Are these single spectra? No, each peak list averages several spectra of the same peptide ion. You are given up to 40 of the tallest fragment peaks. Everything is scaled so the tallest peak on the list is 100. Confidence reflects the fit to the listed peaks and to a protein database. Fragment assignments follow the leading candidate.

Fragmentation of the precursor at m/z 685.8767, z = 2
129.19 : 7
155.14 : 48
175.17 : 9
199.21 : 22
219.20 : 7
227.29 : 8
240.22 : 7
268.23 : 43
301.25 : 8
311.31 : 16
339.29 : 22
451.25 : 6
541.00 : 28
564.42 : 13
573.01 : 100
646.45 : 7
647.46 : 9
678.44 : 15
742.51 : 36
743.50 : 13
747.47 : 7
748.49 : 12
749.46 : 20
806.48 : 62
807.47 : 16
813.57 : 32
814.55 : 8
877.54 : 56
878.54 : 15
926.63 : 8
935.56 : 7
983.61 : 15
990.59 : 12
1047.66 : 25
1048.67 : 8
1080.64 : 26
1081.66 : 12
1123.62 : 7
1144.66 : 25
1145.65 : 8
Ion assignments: 175.17: y1, 451.25: y3, 564.42: y4, 678.44: y5, 749.46: y6, 806.48: y7, 877.54: y8, 990.59: y9, 1047.66: y10, 1144.66: y11, 573.01: y11(2+), 227.29: b2, 199.21: a2, 878.54: y8+i, 1048.67: y10+i, 1145.65: y11+i
Best match: IIPGLAGANIM(+15.99)ER (confidence 99%)
Modifications: oxidation on M11; Chemical formula: C59H103N17O18S; Theoretical neutral mass: 1369.7388 Da; Matched intensity: 50%; Bond coverage: 10 of 12

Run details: The sample was prepared from Zea mays. Fragmentation type: HCD. Fragment masses are of low resolution, good to about 0.5 m/z.